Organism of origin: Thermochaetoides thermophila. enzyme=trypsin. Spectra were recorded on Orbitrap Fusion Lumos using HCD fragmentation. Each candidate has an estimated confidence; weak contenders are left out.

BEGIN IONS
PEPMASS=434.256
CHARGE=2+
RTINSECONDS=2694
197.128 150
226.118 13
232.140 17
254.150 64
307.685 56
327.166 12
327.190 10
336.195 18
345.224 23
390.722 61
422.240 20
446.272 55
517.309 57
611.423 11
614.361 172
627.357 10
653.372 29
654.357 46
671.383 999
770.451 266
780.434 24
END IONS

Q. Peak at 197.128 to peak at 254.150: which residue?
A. The gap is 57.022, which matches glycine (G), residue mass 57.021.

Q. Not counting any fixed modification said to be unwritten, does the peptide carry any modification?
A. Negative.

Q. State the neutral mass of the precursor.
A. First m/z − 1.00728, then × 2: 866.497 Da.

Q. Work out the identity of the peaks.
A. 232.14 y2 | 345.22 y3 | 446.27 y4 | 517.31 y5 | 614.36 y6 | 307.69 y6(2+) | 671.38 y7 | 336.20 y7(2+) | 770.45 y8 | 197.13 b2 | 254.15 b3 | 422.24 b5 | 653.37 y7-H2O | 654.36 y7-NH3 | 327.19 y7-H2O(2+) | 226.12 internal-GPA | 327.17 internal-GPAT

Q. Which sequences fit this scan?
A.
1) PVGPATLGR - high

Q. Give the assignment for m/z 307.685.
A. The ion at m/z 307.685 is y6(2+), corresponding to the last 6 residues (PATLGR), charge 2+.

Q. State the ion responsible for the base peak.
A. m/z 671.383 is assigned as y7, that is, the last 7 residues (GPATLGR), charge 1+.

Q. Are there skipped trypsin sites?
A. Missed sites: 0.

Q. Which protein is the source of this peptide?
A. ATP synthase subunit beta (CTHT_0006240, G0RYC9, Chaetomium thermophilum), residues 128 to 136.